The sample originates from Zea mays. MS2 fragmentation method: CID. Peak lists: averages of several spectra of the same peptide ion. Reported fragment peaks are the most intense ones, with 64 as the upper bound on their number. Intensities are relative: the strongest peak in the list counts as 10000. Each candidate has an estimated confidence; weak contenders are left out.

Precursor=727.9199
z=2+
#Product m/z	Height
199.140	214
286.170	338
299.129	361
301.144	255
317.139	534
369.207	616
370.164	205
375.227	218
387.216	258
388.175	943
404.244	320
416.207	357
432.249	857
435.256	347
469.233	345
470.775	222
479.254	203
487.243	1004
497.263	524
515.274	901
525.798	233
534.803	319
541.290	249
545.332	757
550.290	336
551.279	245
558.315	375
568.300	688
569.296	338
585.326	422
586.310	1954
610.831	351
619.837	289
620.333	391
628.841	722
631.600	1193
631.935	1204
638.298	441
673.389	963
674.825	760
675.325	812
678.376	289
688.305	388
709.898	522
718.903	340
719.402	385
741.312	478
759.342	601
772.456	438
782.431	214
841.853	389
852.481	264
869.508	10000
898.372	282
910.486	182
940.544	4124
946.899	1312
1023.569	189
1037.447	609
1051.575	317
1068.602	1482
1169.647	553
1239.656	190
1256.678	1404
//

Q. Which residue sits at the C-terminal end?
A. Arginine [R].

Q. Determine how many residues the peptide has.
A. 14 residues in total.

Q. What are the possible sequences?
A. VVSTQAPVQLGSLR (99%)

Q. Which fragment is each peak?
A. b2 at 199.14, b3 at 286.17, int STQ-H2O at 299.13, int TQA at 301.14, int STQ at 317.14, b4-H2O at 369.21, y3 at 375.23, b4 at 387.22, int STQA at 388.18, int VSTQ at 416.21, y4 at 432.25, y8^2+ at 435.26, y9^2+ at 470.78, b5-H2O at 497.26, b5 at 515.27, y10-H2O^2+ at 525.80, y10^2+ at 534.80, y5 at 545.33, a6 at 558.32, b6-H2O at 568.30, b6-H2O isotope at 569.30, y11^2+ at 585.33, b6 at 586.31, y12-H2O^2+ at 619.84, y12-NH3^2+ at 620.33, y12^2+ at 628.84, y6 at 673.39, y13^2+ at 678.38, precursor-H2O^2+ at 718.90, precursor-NH3^2+ at 719.40, y7 at 772.46, b8 at 782.43, y8-NH3 at 852.48, y8 at 869.51, b9 at 910.49, y9 at 940.54, b10 at 1023.57, y10-NH3 at 1051.58, y10 at 1068.60, y11 at 1169.65, y12-NH3 at 1239.66, y12 at 1256.68